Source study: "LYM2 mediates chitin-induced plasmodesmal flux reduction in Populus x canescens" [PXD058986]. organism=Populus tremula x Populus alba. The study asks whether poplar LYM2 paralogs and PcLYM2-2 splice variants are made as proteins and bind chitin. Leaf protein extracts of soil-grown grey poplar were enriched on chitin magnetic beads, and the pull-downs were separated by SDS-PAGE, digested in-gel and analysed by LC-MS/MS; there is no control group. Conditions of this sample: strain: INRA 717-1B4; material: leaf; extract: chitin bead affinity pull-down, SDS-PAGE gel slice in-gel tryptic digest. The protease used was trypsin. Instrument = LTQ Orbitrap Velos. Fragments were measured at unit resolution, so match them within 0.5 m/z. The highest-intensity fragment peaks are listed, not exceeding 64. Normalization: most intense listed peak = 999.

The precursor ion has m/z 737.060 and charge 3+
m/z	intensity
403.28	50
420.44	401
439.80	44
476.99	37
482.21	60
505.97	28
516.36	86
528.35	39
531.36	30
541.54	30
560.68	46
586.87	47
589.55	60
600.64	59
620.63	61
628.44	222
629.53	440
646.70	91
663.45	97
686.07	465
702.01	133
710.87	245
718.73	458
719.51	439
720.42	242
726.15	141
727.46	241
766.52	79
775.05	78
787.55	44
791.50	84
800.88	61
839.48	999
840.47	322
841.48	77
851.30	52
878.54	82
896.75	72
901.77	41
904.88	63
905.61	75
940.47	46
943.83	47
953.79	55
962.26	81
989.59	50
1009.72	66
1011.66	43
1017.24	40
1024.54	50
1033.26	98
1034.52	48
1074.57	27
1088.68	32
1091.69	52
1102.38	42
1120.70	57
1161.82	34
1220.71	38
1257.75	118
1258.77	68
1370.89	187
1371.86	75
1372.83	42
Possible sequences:
- ALQGTNIELM[Oxidation]LGLPNPDLQR	highly likely
Modifications: oxidation on M10
Calculated mass: 2208.1573 Da
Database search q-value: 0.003
Precursor neutral mass: 2208.158 Da
Stretches of unproven order: A1-L11, P14-N15, D17-R20
Assigned peaks:
403.28	50	?
420.44	401	y7++
439.80	44	?
476.99	37	?
482.21	60	?
505.97	28	?
516.36	86	?
528.35	39	?
531.36	30	y4
541.54	30	?
560.68	46	?
586.87	47	?
589.55	60	?
600.64	59	?
620.63	61	?
628.44	222	y5
629.53	440	b12++
646.70	91	?
663.45	97	?
686.07	465	b13++
702.01	133	?
710.87	245	?
718.73	458	?
719.51	439	?
720.42	242	?
726.15	141	?
727.46	241	?
766.52	79	?
775.05	78	?
787.55	44	?
791.50	84	b15++
800.88	61	?
839.48	999	y7
840.47	322	y7 isotope
841.48	77	?
851.30	52	?
878.54	82	?
896.75	72	?
901.77	41	?
904.88	63	?
905.61	75	?
940.47	46	?
943.83	47	?
953.79	55	?
962.26	81	?
989.59	50	?
1009.72	66	y9
1011.66	43	?
1017.24	40	?
1024.54	50	?
1033.26	98	?
1034.52	48	?
1074.57	27	?
1088.68	32	?
1091.69	52	?
1102.38	42	?
1120.70	57	?
1161.82	34	?
1220.71	38	?
1257.75	118	b12
1258.77	68	b12 isotope
1370.89	187	b13
1371.86	75	b13 isotope
1372.83	42	?